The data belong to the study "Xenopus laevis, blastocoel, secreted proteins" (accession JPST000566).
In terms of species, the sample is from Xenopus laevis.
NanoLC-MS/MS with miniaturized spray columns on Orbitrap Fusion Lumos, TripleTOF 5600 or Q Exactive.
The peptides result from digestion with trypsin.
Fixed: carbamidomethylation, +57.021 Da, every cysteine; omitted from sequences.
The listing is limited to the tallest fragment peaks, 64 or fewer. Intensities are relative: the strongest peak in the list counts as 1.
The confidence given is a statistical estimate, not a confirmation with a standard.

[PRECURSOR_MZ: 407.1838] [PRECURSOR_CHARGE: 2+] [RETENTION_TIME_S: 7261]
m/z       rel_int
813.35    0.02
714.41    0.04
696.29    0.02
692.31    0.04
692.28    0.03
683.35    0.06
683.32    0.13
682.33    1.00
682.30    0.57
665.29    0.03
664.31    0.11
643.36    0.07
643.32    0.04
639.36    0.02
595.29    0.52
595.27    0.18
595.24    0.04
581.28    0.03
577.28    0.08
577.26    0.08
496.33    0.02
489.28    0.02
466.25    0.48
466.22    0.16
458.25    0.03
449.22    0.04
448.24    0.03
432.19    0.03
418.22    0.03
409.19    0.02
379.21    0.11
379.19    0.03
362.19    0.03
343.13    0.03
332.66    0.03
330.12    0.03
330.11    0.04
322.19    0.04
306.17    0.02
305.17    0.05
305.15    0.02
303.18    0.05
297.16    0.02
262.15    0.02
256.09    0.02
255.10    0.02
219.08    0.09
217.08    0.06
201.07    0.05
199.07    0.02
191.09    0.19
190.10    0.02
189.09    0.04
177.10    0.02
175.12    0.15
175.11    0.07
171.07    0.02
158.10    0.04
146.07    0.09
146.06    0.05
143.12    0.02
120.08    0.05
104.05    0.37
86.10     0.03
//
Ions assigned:
y1 +R 175.12
y2 +F 322.19
y3 +G 379.21
y4 +S 466.25
y5 +E 595.29
y6 +S 682.33
b2 +MS 219.08
y1-NH3 158.10
y2-NH3 305.17
y4-NH3 449.22
y5-H2O 577.28
y6-H2O 664.31
y6-NH3 665.29
y6-H2O(2+) 332.66
b2-H2O 201.07
a2 191.09
p 813.35
int SE-CO 189.09
int SE-H2O 199.07
int SE 217.08
Imm-M 104.05
Imm-F 120.08
y2-NH3+i 306.17
Best match: MSESGFR
Match confidence: 0.99
Next best: none in contention
Modified residues: none
Elemental formula: C33H52N10O12S
Theoretical neutral mass: 812.3487 Da
Bonds covered: 6 of 6
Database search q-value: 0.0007
Observed mass: 812.353 Da
Order not shown by the fragments: none